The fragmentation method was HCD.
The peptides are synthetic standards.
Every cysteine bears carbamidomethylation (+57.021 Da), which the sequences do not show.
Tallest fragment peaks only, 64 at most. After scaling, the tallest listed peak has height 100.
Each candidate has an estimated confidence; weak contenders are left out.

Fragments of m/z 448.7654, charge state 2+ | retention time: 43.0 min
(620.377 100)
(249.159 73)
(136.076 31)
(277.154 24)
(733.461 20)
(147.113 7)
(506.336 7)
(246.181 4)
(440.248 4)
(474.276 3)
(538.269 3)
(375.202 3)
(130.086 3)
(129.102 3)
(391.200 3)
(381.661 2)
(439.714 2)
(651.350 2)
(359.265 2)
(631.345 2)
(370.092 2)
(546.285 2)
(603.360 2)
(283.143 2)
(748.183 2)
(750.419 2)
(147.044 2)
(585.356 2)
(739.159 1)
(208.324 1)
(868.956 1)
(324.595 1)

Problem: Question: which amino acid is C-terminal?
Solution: K, lysine.

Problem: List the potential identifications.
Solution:
1) YINFLVK: very high, 99%

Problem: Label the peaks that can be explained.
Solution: y5 = 620.377, a2 = 249.159, imm Y = 136.076, b2 = 277.154, y6 = 733.461, y1 = 147.113, y4 = 506.336, y2 = 246.181, parent-NH3^2+ = 440.248, b4 = 538.269, int INF = 375.202, y1-NH3 = 130.086, y1-H2O = 129.102, b3 = 391.200, b5 = 651.350, y3 = 359.265, b6 = 750.419